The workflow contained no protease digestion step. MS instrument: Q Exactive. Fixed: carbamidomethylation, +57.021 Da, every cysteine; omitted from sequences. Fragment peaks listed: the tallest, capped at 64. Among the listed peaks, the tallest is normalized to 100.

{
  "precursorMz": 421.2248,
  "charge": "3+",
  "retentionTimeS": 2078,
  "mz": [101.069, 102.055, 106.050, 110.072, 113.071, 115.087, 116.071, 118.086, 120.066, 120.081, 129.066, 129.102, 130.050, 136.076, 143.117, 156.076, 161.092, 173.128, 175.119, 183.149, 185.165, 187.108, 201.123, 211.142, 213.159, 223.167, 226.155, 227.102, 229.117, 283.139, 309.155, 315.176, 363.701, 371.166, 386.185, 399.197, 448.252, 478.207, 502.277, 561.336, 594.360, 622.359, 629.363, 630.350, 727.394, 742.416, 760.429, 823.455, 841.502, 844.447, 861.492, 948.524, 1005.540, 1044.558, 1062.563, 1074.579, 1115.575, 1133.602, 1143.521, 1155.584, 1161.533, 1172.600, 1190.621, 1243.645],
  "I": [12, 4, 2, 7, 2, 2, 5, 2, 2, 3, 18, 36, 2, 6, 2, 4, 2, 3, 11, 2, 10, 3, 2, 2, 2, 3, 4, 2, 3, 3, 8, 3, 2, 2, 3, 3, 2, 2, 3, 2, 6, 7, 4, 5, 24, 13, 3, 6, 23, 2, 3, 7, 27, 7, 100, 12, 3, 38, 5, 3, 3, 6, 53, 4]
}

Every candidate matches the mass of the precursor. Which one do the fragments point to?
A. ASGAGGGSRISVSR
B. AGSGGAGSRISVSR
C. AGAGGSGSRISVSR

Pick C, AGAGGSGSRISVSR. Matches among the b and y ions: 5 for A, 7 for B and 10 for C.

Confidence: near certain, 99%
Assigned peaks: 175.119 is y1, 448.252 is y4, 561.336 is y5, 861.492 is y8, 948.524 is y9, 1005.540 is y10, 1062.563 is y11, 1133.602 is y12, 1190.621 is y13, 129.066 is b2, 1044.558 is y11-H2O, 399.197 is b10-NH3^2, 101.069 is a2, 173.128 is int. IS-CO, 187.108 is int. SV, 201.123 is int. IS